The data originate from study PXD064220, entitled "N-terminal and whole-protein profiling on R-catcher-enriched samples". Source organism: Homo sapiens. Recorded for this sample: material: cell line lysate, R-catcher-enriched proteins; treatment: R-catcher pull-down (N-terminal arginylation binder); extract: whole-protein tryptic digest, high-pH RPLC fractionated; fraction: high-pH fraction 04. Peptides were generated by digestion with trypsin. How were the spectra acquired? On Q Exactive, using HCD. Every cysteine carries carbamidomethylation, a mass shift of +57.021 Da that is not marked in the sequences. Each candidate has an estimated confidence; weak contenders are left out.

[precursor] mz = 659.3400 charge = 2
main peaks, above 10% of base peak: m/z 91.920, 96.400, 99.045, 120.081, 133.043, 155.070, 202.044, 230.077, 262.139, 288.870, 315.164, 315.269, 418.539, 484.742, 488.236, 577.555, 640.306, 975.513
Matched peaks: 262.139 -> y2 | 488.236 -> y4 | 975.513 -> y9 | 230.077 -> b3 | 120.081 -> imm. F
Peptide: DGGLGGLFLPEDK
Conf.: very likely
Modifications: none
Molecular formula: C59H92N14O20
Theoretical neutral mass: 1316.6612 Da
Precursor error: +3.2 ppm
Bonds covered: 4 of 12
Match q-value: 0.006
Organism: Homo sapiens
Measured neutral mass: 1316.665 Da
Order not fixed by the main ion series: D1-G3, G5-L9, P10-E11, D12-K13